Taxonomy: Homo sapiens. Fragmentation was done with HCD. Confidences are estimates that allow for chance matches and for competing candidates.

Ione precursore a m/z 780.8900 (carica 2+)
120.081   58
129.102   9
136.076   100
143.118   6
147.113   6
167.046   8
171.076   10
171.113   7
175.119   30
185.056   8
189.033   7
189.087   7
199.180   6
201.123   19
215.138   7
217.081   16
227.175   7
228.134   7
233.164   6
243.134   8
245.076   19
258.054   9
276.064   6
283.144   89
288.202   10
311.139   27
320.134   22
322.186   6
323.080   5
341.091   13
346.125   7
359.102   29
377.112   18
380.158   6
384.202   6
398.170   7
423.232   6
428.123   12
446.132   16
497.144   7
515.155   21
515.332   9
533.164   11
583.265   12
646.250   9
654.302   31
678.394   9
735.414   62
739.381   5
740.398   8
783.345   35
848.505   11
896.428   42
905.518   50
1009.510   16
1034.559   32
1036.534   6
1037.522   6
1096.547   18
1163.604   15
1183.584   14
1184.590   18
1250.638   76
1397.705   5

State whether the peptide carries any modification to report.
Nope.

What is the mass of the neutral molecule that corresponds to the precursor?
Multiplying (m/z − 1.00728) by 2 gives a neutral mass of 1559.765 Da.

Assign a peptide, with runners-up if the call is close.
YFSEEGIGYNIIR
Estimated probability: 0.99
Other candidates: none

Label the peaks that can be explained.
175.119: y1, 288.202: y2, 515.332: y4, 678.394: y5, 735.414: y6, 848.505: y7, 905.518: y8, 1034.559: y9, 1163.604: y10, 1250.638: y11, 1397.705: y12, 311.139: b2, 398.170: b3, 380.158: b3-H2O, 283.144: a2, 143.118: int GI-CO, 171.113: int GI, 189.087: int SE-CO, 199.180: int II-CO, 217.081: int SE, 227.175: int II, 228.134: int NI, 346.125: int SEE, 120.081: imm(F), 136.076: imm(Y)

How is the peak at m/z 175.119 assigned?
The peak at m/z 175.119 is y1: the last residue (R), charge 1+.

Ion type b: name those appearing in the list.
b2 and b3.

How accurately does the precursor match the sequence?
The deviation from the calculated m/z of 780.8883 is +2.2 ppm.